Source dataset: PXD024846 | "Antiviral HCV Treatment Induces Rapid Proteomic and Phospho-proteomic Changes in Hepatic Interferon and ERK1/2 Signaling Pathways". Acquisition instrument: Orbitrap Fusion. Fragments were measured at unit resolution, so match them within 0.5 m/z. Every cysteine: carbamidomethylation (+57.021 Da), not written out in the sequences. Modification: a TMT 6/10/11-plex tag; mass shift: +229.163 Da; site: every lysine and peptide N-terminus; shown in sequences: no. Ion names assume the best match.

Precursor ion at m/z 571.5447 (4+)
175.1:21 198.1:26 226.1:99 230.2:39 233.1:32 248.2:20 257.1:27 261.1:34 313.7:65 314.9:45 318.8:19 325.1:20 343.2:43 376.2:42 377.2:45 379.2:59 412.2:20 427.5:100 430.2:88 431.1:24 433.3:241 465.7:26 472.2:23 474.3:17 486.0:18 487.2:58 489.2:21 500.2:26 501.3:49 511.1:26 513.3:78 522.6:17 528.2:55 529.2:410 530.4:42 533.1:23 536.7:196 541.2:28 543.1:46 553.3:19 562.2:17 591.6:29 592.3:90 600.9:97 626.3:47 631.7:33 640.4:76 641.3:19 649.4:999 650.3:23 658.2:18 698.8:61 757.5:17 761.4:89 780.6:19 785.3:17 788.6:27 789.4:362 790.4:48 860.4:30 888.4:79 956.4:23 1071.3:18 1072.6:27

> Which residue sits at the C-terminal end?
It is arginine (R).

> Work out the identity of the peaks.
175.1 y(1)+, 1071.3 y(8)+, 343.2 b(1)+, 430.2 b(2)+, 529.2 b(3)+, 626.3 b(4)+, 789.4 b(5)+, 888.4 b(6)+, 513.3 y(4)-H3PO4+, 257.1 y(4)-H3PO4++, 379.2 y(6)-H3PO4++, 487.2 y(8)-H3PO4++, 600.9 y(10)-H3PO4++, 649.4 y(11)-H3PO4++, 412.2 b(2)-H2O+, 501.3 a(3)+, 761.4 a(5)+, 860.4 a(6)+, 433.3 y(11)-H3PO4+++ or y(10)+++, 431.1 b(2)+ isotope, 530.4 b(3)+ isotope, 790.4 b(5)+ isotope

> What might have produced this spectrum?
#1 LSVPYVPQVTDEDRLS(ph)R [high]

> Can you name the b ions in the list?
b1, b2, b3, b4, b5 and b6.

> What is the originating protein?
Protein EFR3 homolog A (EFR3A, Q14156), residues 679 to 695.

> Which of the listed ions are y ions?
y1 and y8.

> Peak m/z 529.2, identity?
What appears at m/z 529.2 is b(3)+, namely the first 3 residues (LSV), charge 1+.